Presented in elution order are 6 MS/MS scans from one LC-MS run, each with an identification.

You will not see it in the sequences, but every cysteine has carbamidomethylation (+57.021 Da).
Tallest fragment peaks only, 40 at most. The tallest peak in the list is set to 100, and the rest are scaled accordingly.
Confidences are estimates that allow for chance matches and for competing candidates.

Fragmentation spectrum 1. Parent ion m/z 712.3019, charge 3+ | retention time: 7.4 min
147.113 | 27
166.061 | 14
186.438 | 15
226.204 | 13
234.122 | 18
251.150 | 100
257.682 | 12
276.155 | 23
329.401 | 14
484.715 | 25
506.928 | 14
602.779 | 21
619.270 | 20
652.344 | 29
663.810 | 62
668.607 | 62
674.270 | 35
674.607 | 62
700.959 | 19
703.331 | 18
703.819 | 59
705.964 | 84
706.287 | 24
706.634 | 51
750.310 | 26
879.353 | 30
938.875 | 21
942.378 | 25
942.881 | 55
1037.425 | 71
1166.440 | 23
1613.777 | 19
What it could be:
  LHCKQDGEEGTEEDTEEK via the M+1 peak | 0.90
Theoretical neutral mass: 2132.8804 Da
Bond coverage: 8 of 17
Species: Homo sapiens
Fragment ions:
147.113: y1
251.150: b2
276.155: y2
484.715: b8++
619.270: b11-H2O++
674.270: y17+++
674.607: y17+++ iso1
705.964: prec-H2O+++
706.287: prec-NH3+++
750.310: y6
879.353: y7
942.378: y16++
942.881: y16++ iso1
1037.425: y9

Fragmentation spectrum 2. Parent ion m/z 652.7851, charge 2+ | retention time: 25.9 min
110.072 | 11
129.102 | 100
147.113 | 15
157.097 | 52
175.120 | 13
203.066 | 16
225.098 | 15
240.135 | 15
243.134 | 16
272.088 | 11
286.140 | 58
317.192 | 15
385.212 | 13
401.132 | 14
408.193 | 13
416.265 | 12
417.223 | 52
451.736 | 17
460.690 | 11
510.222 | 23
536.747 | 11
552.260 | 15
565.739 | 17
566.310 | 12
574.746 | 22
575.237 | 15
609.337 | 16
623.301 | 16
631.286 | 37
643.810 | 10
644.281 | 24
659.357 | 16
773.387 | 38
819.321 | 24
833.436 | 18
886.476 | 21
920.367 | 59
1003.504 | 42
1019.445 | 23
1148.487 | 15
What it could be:
  [Carbamyl]-IEVTCNHCTK | 0.90
Theoretical neutral mass: 1303.5649 Da
Precursor mass error: -7.1 ppm
Bond coverage: 6 of 9
Species: Homo sapiens
Fragment ions:
110.072: imm H
129.102: a1
147.113: y1
157.097: b1
286.140: b2
385.212: b3
408.193: y3
460.690: y7++
510.222: y8++
565.739: y9-H2O++
574.746: y9++
644.281: prec-NH3++
819.321: y6
920.367: y7
1019.445: y8
1148.487: y9

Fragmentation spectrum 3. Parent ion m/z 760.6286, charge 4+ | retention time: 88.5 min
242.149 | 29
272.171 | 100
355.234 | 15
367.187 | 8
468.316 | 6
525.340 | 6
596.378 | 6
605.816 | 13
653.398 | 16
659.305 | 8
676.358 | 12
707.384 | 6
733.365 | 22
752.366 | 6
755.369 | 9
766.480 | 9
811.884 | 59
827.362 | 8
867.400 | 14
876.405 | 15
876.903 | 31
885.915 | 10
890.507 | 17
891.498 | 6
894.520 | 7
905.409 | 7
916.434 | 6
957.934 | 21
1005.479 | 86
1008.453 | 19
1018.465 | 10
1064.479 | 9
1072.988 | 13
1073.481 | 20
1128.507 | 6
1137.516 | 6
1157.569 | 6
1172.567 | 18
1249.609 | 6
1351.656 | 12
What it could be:
  IQILQGLQETYEPSEHPDQVPCSLTR via the M+1 peak | 0.90
Theoretical neutral mass: 3037.4815 Da
Bond coverage: 13 of 25
Species: Homo sapiens
Fragment ions:
242.149: b2
355.234: b3
367.187: y6++
468.316: b4
596.378: b5
653.398: b6
733.365: y6
766.480: b7
811.884: y14++
867.400: y15-H2O++
876.405: y15++
876.903: y15++ iso1
957.934: y16++
1008.453: y17++
1064.479: y18-NH3++
1072.988: y18++
1073.481: y18++ iso1
1128.507: y19-NH3++
1172.567: y10

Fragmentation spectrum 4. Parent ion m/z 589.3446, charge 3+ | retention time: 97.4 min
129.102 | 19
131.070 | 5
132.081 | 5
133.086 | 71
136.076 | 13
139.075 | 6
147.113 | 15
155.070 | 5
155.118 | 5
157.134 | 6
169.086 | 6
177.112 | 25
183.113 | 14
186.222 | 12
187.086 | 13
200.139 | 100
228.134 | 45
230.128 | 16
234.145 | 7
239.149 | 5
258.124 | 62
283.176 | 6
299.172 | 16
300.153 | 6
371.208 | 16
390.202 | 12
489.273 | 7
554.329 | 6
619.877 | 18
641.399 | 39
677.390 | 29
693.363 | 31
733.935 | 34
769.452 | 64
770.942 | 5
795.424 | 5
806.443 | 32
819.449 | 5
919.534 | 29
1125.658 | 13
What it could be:
  NLALDINELKPGNLLK via the M+1 peak | 0.90
Theoretical neutral mass: 1764.0145 Da
Bond coverage: 7 of 15
Species: Homo sapiens
Fragment ions:
129.102: y1-H2O
147.113: y1
200.139: a2
228.134: b2
283.176: KPG internal
299.172: b3
300.153: ALD internal
554.329: y10-H2O++
619.877: y11++
641.399: y6
677.390: y12++
733.935: y13++
769.452: y14++
1125.658: y10

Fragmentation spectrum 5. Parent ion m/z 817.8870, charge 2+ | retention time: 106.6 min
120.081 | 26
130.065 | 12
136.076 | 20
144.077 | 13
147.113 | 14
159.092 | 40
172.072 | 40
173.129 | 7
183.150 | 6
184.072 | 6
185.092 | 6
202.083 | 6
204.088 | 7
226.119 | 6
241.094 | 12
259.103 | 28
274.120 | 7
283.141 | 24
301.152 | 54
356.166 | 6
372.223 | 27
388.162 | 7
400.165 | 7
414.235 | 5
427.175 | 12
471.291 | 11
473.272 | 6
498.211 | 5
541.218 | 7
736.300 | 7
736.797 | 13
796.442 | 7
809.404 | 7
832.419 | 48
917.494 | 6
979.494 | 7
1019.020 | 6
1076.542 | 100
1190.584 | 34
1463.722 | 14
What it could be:
  [Carbamyl]-QSWNPFPDFTPQK | 0.99
Theoretical neutral mass: 1633.7525 Da
Precursor mass error: +4.2 ppm
Bond coverage: 9 of 12
Species: Homo sapiens
Fragment ions:
120.081: imm F
144.077: a1
147.113: y1
159.092: imm W
172.072: b1
226.119: PQ internal
241.094: b2-H2O
259.103: b2
274.120: SW internal
372.223: y3
388.162: SWN internal
427.175: b3-H2O
473.272: y4
541.218: b4-H2O
832.419: y7
979.494: y8
1076.542: y9
1190.584: y10

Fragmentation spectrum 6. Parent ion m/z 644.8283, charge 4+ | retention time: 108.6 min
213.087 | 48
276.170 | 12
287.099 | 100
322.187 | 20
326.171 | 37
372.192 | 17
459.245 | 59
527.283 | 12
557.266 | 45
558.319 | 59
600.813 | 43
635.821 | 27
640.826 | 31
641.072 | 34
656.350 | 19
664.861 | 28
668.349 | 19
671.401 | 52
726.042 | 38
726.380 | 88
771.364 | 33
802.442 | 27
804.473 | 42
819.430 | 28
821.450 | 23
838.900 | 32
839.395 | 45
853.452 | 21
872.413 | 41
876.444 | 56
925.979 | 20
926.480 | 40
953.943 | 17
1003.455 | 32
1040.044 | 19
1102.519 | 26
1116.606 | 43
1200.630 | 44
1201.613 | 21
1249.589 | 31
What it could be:
  [Acetyl]-REDIVDTMVFKPSDVMLVHFR | 0.90
Theoretical neutral mass: 2575.2927 Da
Precursor mass error: -3.3 ppm
Bond coverage: 9 of 20
Species: Homo sapiens
Fragment ions:
322.187: y2
459.245: y3
558.319: y4
600.813: y10++
656.350: y11-NH3++
664.861: y11++
671.401: y5
802.442: y6
853.452: y14++
1200.630: y10
1201.613: b20++

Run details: Organism: Homo sapiens. The sample: strain: U2OS; treatment: hydroxyurea; time: 24 h; extract: His10-SUMO-2 conjugate purification (denaturing). Proteins were subjected to digestion with trypsin. Fragmentation method: HCD.